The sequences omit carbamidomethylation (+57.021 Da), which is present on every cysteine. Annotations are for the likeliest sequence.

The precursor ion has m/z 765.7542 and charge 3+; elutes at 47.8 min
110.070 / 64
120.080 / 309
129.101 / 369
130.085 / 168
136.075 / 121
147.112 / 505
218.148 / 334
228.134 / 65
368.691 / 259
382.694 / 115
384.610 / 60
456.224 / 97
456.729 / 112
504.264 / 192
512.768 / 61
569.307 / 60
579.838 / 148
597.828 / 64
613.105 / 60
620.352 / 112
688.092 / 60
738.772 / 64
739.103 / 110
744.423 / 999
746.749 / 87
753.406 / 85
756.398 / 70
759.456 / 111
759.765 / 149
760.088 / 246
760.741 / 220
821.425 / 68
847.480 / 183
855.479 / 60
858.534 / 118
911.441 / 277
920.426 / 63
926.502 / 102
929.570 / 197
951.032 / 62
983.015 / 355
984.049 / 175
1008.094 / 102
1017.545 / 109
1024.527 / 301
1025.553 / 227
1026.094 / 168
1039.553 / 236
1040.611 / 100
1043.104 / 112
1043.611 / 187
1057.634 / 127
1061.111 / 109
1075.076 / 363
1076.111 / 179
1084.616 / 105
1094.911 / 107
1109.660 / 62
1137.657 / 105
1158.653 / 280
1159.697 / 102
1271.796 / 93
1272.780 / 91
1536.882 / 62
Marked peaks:
120.080: imm(F)
129.101: y1-H2O+
130.085: y1-NH3+
136.075: imm(Y)
147.112: y1+
218.148: y2+
228.134: internal-NL
382.694: b6++
456.224: b7++
456.729: b7++ isotope
504.264: b4+
512.768: b8++
569.307: b9++
579.838: y11++
744.423: precursor-CH4SO+++
759.456: y7+
759.765: precursor-H2O+++
760.088: precursor-NH3+++
911.441: b7+
929.570: y9+
983.015: b17++
1017.545: y18-H2O++
1024.527: b8+
1039.553: b18++
1075.076: b19++
1158.653: y11+
Assignment: RSLM[+15.9949]PYFLLTQAVRTGNLAK - very strong, 99%
Mods: oxidation on M4
Elemental formula: C103H171N29O28S
Matched intensity: 60%
Bond coverage: 10 of 19
Organism: Homo sapiens
Neutral mass: 2294.241 Da
Stretches of unproven order: R1-M4, P5-Y6, T10-Q11, A12-V13, R14-N17

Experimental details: Species sampled: Homo sapiens. The digest was prepared with trypsin. Fragmented using HCD.